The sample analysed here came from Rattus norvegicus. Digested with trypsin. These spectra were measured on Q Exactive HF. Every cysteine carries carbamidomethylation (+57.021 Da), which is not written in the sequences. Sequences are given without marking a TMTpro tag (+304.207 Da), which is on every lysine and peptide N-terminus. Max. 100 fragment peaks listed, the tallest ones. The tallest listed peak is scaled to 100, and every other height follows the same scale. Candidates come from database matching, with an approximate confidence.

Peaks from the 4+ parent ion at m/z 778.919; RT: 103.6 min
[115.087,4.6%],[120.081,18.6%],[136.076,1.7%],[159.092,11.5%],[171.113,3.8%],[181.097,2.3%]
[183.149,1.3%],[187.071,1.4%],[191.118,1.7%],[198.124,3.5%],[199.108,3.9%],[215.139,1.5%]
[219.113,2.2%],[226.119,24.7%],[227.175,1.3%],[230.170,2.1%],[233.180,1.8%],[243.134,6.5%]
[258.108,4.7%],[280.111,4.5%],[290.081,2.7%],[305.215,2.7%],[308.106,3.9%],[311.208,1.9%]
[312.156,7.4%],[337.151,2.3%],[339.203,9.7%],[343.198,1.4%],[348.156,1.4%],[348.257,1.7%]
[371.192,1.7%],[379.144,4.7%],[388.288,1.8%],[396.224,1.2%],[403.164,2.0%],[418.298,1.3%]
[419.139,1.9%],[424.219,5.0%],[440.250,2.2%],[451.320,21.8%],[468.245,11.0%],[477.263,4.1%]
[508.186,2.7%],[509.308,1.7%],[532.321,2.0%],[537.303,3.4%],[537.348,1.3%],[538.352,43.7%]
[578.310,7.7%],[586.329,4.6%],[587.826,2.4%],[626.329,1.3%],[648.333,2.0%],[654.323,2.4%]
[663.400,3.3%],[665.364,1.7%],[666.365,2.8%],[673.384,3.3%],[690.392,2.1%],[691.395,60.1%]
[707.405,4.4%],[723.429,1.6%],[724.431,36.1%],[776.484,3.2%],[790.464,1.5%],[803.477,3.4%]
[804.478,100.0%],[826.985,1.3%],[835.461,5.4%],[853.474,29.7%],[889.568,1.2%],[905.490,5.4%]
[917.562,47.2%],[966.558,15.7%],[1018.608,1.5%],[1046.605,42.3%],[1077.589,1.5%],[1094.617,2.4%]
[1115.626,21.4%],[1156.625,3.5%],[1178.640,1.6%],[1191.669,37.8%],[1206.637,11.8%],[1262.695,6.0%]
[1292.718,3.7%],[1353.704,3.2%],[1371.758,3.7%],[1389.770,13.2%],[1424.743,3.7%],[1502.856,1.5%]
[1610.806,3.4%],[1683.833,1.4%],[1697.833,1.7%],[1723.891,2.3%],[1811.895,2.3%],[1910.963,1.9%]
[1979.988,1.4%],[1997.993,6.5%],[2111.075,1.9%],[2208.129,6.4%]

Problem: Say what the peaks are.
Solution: [(451.320, "y1"), (538.352, "y2"), (724.431, "y3"), (853.474, "y4"), (966.558, "y5"), (1094.617, "y6"), (1191.669, "y7"), (1292.718, "y8"), (1389.770, "y9"), (1502.856, "y10"), (477.263, "b2"), (578.310, "b3"), (691.395, "b4"), (804.478, "b5"), (917.562, "b6"), (1046.605, "b7"), (1206.637, "b8"), (1353.704, "b9"), (1424.743, "b10"), (1610.806, "b12"), (1723.891, "b13"), (707.405, "y3-NH3"), (835.461, "y4-H2O"), (1077.589, "y6-NH3"), (587.826, "y7-NH3^2+"), (1371.758, "y9-H2O"), (673.384, "b4-H2O"), (663.400, "a4"), (776.484, "a5"), (889.568, "a6"), (1018.608, "a7"), (1178.640, "a8"), (171.113, "int. GL"), (181.097, "int. PT-H2O"), (187.071, "int. EG"), (191.118, "int. FA-CO"), (198.124, "int. PQ-CO"), (199.108, "int. PT"), (215.139, "int. TL"), (219.113, "int. FA"), (226.119, "int. PQ"), (227.175, "int. LL"), (243.134, "int. LE"), (258.108, "int. AEG"), (280.111, "int. CF-CO"), (290.081, "int. EC"), (308.106, "int. CF"), (339.203, "int. PQI"), (348.156, "int. FAE"), (371.192, "int. QIE"), (379.144, "int. CFA"), (403.164, "int. LEC"), (424.219, "int. PTPQ"), (440.250, "int. TPQI"), (468.245, "int. PQIE"), (508.186, "int. ECFA"), (537.303, "int. PTPQI"), (654.323, "int. PQIEW"), (120.081, "Imm-F"), (159.092, "Imm-W"), (305.215, "cleaved tag")]

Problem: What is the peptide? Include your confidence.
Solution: GDTLLLECFAEGLPTPQIEWSK (99%)

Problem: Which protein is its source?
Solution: Neural cell adhesion molecule L1-like protein (Chl1, M0RC17), residues 270 to 291; number of other genes with the same peptide: 1.

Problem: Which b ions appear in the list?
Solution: b2, b3, b4, b5, b6, b7, b8, b9, b10, b12 and b13.

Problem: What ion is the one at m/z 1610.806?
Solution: For m/z 1610.806, the assignment is b12: the first 12 residues (GDTLLLECFAEG), charge 1+.